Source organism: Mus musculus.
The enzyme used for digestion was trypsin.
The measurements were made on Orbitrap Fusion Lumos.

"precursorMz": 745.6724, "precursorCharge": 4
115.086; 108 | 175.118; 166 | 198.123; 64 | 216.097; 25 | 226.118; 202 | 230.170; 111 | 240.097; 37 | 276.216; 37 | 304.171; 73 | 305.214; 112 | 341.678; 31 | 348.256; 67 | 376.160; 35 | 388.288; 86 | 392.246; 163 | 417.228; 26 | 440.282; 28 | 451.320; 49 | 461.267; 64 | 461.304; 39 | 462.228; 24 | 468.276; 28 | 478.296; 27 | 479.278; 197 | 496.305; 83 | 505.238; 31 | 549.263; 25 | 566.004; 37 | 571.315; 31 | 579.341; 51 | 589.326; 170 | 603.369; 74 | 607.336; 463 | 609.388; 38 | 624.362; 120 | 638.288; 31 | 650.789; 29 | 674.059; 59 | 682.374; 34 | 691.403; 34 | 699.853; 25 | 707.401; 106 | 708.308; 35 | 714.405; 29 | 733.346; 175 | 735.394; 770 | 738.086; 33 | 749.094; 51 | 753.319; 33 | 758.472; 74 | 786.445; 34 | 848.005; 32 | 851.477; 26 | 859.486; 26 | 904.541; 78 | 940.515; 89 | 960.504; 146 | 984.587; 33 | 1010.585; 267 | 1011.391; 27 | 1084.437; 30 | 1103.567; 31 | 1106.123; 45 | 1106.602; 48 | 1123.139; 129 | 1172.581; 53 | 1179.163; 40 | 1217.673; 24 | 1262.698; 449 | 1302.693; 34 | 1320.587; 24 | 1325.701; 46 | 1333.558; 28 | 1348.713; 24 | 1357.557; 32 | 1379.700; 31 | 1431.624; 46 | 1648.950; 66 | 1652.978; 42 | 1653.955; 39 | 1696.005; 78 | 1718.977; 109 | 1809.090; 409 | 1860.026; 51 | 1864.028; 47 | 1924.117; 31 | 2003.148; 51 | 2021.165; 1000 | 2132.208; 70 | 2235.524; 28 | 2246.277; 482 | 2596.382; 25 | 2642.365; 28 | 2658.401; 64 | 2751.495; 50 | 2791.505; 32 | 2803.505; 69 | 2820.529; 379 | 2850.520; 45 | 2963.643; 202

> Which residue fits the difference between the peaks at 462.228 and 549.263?
Gap of 87.035 observed, consistent with residue mass 87.032 for serine (S).

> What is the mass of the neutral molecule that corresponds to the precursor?
Using (m/z − 1.00728) × 4, the mass is 2978.660 Da.

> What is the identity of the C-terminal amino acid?
Residue: arginine (R).

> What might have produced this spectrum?
[TMTpro]-SSQQPQPDLK[TMTpro]PK[TMTpro]PSSGTER (99%)

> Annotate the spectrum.
175.118 y1; 305.214 intact tag; 392.246 b1; 461.267 b2-H2O; 462.228 y4; 479.278 b2; 549.263 y5; 579.341 a3; 589.326 b3-H2O; 603.369 y11+++; 607.336 b3; 674.059 y13+++; 707.401 a4; 733.346 y7; 735.394 b4; 749.094 y15+++; 758.472 int(PDLK[TMTpro]); 848.005 y10++; 859.486 b10++; 904.541 y11++; 960.504 b6; 1010.585 y13++; 1123.139 y15++; 1172.581 b8; 1262.698 y9; 2003.148 y13-NH3

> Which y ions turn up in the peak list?
y1, y4, y5, y7, y9, y10, y11, y13 and y15.

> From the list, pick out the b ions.
b1, b2, b3, b4, b6, b8 and b10.